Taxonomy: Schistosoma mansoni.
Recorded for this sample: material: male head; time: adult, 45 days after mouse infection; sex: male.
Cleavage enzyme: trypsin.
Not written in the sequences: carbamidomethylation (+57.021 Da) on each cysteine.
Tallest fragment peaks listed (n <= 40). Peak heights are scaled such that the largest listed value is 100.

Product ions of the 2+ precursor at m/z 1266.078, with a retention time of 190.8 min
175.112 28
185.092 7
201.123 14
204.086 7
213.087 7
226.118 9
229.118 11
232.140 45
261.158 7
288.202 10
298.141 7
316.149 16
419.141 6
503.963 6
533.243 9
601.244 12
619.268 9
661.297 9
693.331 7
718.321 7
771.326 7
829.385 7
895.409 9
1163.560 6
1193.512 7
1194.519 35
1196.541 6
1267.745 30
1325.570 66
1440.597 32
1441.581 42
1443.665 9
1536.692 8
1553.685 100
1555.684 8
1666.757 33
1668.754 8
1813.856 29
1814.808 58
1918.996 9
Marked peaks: 232.14: y_2, 533.24: y_4, 661.30: y_5, 895.41: y_7, 1194.52: y_10, 1325.57: y_11, 1440.60: y_12, 1553.69: y_13, 1666.76: y_14, 1813.86: y_15, 201.12: b_2, 316.15: b_3, 619.27: b_6, 718.32: b_7, 298.14: b_3-H2O, 601.24: b_6-H2O, 229.12: internal LD, 261.16: internal FI, 419.14: internal DSTD
Possible sequences: {"SLDSTDVFILDMGNQAYQWN[Deamidated]GR": 0.98}
Modified residues: deamidation on N20; Calculated mass: 2530.1435 Da; Share of listed intensity explained: 62%; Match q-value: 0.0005; Taxon: Schistosoma mansoni; Observed mass: 2530.141 Da; Order not shown by the fragments: S1-L2, S4-D6, G13-Q15, A16-Y17, W19-N20, G21-R22